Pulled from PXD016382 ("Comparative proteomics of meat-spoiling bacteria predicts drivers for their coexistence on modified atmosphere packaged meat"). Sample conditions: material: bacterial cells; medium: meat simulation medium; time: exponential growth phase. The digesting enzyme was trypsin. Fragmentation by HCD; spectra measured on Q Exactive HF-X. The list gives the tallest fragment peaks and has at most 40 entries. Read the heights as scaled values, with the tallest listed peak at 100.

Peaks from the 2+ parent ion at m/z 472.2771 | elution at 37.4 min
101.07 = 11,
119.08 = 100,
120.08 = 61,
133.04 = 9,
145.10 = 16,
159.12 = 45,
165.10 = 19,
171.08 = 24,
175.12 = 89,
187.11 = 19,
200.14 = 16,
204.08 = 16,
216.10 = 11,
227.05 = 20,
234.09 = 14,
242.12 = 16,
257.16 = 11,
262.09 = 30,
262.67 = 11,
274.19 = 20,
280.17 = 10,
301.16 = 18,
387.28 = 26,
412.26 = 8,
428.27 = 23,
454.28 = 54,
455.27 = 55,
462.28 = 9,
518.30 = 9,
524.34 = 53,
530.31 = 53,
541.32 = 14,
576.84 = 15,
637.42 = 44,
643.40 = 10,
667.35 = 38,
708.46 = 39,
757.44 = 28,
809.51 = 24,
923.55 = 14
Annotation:
| m/z | ion |
|---|---|
| 159.12 | a(2) |
| 175.12 | y(1) |
| 187.11 | b(2) |
| 301.16 | b(3) |
| 530.31 | y(5) |
| 643.40 | y(6) |
| 757.44 | y(7) |
Candidate: SVNIGIANR [strong, 95%]
PTMs: none; Formula: C39H70N14O13; Monoisotopic mass: 942.5247 Da; Intensity explained: 24%; Bond coverage: 4 of 8; From protein: ATP synthase subunit delta (atpH, A0A1D2JXZ1); Position in protein: 2-10; Taxon: Brochothrix thermosphacta